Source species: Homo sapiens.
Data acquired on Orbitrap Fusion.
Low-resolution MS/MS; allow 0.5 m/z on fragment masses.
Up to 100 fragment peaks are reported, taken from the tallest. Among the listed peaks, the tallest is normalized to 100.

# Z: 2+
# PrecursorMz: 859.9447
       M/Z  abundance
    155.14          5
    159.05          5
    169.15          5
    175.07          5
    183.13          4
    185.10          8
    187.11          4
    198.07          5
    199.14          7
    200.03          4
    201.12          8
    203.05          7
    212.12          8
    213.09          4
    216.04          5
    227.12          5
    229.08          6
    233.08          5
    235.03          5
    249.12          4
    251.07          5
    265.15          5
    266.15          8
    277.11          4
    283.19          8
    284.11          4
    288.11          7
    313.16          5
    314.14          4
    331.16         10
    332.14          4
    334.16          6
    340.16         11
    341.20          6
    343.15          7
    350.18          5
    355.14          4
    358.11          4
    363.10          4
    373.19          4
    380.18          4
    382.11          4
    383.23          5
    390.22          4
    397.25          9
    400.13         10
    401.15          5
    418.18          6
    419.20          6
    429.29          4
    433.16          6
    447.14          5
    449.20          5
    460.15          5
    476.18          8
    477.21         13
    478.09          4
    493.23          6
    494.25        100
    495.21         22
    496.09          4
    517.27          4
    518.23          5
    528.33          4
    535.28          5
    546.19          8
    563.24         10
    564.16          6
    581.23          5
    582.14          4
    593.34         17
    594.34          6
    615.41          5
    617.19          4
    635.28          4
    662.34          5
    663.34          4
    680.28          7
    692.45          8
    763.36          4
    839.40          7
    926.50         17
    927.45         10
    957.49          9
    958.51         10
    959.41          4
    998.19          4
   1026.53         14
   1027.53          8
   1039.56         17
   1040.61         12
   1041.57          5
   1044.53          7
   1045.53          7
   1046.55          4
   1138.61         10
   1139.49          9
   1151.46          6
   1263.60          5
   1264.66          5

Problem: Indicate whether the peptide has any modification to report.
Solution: Yes. Modification entry: a heavy SILAC label on K15.

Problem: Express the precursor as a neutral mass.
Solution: 1717.875 Da, calculated as (m/z − 1.00728) × 2.

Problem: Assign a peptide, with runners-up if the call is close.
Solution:
1) SDQSYVISFVVPNQK[+8.0142] | almost certain

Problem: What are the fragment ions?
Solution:
- y1, 155.14
- a2, 175.07
- b2-H2O, 185.10
- b2, 203.05
- y2-H2O, 265.15
- y2-NH3, 266.15
- y2, 283.19
- b3-H2O, 313.16
- b3, 331.16
- y3-NH3, 380.18
- a4, 390.22
- y3, 397.25
- b4-H2O, 400.13
- b4, 418.18
- y4-H2O, 476.18
- y4-NH3, 477.21
- y4-NH3 isotope, 478.09
- y4, 494.25
- y4 isotope, 495.21
- b5-H2O, 563.24
- b5, 581.23
- y5, 593.34
- y5 isotope, 594.34
- b6-H2O, 662.34
- b6, 680.28
- y6, 692.45
- y7, 839.40
- y8, 926.50
- y8 isotope, 927.45
- y9, 1039.56
- y9 isotope, 1040.61
- y10, 1138.61
- y10 isotope, 1139.49